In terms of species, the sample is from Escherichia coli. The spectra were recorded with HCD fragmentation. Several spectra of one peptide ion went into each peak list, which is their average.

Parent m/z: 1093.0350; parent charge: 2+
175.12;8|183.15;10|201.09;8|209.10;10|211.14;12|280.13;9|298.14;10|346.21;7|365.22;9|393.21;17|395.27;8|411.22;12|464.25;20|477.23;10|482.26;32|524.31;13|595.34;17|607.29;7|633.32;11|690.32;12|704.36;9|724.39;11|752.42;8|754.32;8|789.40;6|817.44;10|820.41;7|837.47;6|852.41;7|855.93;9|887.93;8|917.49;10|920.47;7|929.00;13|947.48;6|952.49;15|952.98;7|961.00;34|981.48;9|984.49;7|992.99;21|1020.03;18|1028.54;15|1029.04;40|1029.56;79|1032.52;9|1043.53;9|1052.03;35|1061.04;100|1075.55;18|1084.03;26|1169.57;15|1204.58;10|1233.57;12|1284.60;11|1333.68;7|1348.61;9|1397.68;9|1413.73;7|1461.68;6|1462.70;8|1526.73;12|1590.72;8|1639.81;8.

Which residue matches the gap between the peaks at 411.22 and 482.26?
A difference of 71.04 is observed; it matches alanine (A), residue mass 71.04.

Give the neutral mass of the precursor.
The calculation (m/z − 1.00728) × 2 returns 2184.055 Da.

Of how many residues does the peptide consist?
19 residues in total.

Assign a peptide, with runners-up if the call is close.
1. EAPLAIELDHDKVM(ox)NM(ox)QAK (prob. 99%)

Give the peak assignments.
346.21 y3
607.29 y5
754.32 y6
981.48 y8
1233.57 y10
1348.61 y11
1461.68 y12
1590.72 y13
852.41 y14^2
887.93 y15^2
992.99 y17^2
201.09 b2
298.14 b3
411.22 b4
482.26 b5
595.34 b6
724.39 b7
837.47 b8
952.49 b9
1204.58 b11
690.32 y6-CH4SO
789.40 y7-CH4SO
917.49 y8-CH4SO
1032.52 y9-CH4SO
1169.57 y10-CH4SO
1284.60 y11-CH4SO
1397.68 y12-CH4SO
1526.73 y13-CH4SO
1639.81 y14-CH4SO
820.41 y14-CH4SO^2
855.93 y15-CH4SO^2
961.00 y17-CH4SO^2
280.13 b3-H2O
393.21 b4-H2O
464.25 b5-H2O
1413.73 b13-H2O
1061.04 prec-CH4SO^2
1084.03 prec-H2O^2
395.27 int(PLAI)
524.31 int(PLAIE)
1462.70 y12 iso1

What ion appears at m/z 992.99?
The ion y17^2 gives the peak at m/z 992.99; it corresponds to the last 17 residues (PLAIELDHDKVMNMQAK), charge 2+.

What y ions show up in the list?
y3, y5, y6, y8, y10, y11, y12, y13, y14, y15 and y17.

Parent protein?
Large ribosomal subunit protein bL25 (rplY, P68919), residues 35 to 53.